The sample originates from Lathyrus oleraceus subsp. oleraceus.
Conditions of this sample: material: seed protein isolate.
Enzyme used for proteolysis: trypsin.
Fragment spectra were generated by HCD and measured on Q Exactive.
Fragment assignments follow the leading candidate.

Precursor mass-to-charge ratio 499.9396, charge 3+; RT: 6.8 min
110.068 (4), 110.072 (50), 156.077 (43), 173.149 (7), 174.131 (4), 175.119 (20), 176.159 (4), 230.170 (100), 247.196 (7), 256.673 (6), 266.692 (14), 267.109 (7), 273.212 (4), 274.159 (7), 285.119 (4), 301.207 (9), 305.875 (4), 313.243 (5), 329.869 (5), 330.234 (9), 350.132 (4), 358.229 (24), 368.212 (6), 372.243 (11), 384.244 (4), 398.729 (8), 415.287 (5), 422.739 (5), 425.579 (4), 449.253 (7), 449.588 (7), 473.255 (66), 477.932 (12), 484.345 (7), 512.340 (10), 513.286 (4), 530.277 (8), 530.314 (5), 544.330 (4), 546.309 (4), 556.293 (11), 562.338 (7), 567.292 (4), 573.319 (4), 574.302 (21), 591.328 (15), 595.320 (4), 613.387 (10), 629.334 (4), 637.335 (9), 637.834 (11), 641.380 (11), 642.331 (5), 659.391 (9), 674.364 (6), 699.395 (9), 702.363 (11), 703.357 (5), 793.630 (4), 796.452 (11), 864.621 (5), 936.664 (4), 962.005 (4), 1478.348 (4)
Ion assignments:
- y1 +H, 156.08
- y2 +E, 285.12
- y4 +GK[TMT6plex], 699.40
- y5 +P, 796.45
- y5^2+, 398.73
- y7^2+ +TQ, 513.29
- b1 +[TMT6plex]-Q, 358.23
- b2 +D, 473.26
- b3 +T, 574.30
- b4 +Q, 702.36
- y2-H2O, 267.11
- b3-H2O, 556.29
- a1, 330.23
- a3, 546.31
- a4, 674.36
- internal GK[TMT6plex], 415.29
- internal PGK[TMT6plex], 512.34
- internal GK[TMT6plex]E, 544.33
- internal PGK[TMT6plex]E, 641.38
- immonium H, 110.07
- whole tag, 230.17
Rank 1: [TMT6plex]-QDTQPGK[TMT6plex]EH
Confidence: 99%
Formula: C58[13C]8H106N16[15N]2O21 | Calculated mass: 1496.7989 Da | Species: Pisum sativum | Peptide ends: one end was not made by the enzyme | Order taken from the database: G6-K7